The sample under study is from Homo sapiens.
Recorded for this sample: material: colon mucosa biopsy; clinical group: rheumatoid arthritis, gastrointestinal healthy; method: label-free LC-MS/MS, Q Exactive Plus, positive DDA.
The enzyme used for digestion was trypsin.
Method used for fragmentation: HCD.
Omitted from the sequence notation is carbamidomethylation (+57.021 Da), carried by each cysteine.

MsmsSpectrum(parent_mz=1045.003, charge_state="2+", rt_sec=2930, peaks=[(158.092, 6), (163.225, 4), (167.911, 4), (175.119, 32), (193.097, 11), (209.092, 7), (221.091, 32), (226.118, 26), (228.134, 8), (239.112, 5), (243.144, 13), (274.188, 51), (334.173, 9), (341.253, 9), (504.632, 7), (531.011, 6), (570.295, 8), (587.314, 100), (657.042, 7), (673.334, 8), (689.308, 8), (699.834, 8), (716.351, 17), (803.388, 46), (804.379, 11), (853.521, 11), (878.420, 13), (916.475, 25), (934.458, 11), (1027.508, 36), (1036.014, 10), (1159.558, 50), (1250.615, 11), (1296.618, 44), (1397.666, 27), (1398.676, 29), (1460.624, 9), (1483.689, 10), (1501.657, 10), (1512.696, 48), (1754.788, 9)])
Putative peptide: GYLNKDTHDQLSEPSEVR picked at isotope +1 (90%)
Mods: none; Calculated mass: 2086.9920 Da; Matched intensity: 77%
Ion assignments: 158.092 y1-NH3, 175.119 y1, 193.097 a2, 221.091 b2, 228.134 int. LN, 239.112 int. TH, 243.144 int. NK, 274.188 y2, 334.173 b3, 587.314 y5, 673.334 b6-H2O, 716.351 y6, 803.388 y7, 916.475 y8, 934.458 y16++, 1027.508 y9-NH3, 1159.558 y10, 1296.618 y11, 1397.666 y12, 1398.676 y12 13C, 1483.689 b13-H2O, 1512.696 y13